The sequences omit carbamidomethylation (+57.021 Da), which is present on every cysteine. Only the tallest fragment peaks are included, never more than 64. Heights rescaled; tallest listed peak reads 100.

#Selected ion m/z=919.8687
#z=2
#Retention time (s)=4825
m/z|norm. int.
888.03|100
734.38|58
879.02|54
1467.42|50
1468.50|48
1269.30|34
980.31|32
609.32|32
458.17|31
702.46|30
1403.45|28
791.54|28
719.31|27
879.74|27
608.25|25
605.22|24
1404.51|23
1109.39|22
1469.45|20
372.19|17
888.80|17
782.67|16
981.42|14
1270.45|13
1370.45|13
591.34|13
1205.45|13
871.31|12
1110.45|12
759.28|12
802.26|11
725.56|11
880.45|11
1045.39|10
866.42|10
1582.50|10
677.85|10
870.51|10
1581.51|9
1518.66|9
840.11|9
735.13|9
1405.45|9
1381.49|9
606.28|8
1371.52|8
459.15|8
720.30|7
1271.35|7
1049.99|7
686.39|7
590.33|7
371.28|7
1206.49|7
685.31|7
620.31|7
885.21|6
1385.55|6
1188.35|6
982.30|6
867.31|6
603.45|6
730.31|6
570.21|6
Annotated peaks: y2 = 371.28 | y3 = 458.17 | y4 = 605.22 | y5 = 719.31 | y6 = 866.42 | y7 = 980.31 | y8 = 1109.39 | y9 = 1269.30 | y10 = 1370.45 | y11 = 1467.42 | y11 2+ = 734.38 | y12 = 1581.51 | y12 2+ = 791.54 | y13 2+ = 840.11 | b3 = 372.19 | b5 = 570.21 | b6 = 730.31 | b11 = 1381.49 | y3 M+1 = 459.15 | y4 M+1 = 606.28 | y5 M+1 = 720.30 | y6 M+1 = 867.31 | y7 M+1 = 981.42 | y8 M+1 = 1110.45 | y9 M+1 = 1270.45 | y10 M+1 = 1371.52 | y12 M+1 = 1582.50
Call: CPNPTCENM[Oxidation]NFSWR[Label:13C(6)15N(4)] - almost certain, 99%
Modifications: oxidation on M9 and a heavy SILAC label on R14 | Calculated monoisotopic mass: 1837.7210 Da | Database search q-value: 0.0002 | Taxon: Homo sapiens | Measured neutral mass: 1837.723 Da | Order taken from the database: W13-R14

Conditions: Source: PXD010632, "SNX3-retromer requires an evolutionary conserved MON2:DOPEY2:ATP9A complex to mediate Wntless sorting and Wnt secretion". The sample originates from Homo sapiens. Recorded for this sample: strain: RPE-1; material: cell lysate; extract: GFP nanotrap immunoprecipitation; silac channels: GFP (light), GFP-SNX3 (medium), GFP-SNX12 (heavy). Proteins were cut into peptides with trypsin. Run on LTQ Orbitrap Velos, fragmented with CID. The fragment scans are low resolution (about ±0.5 m/z).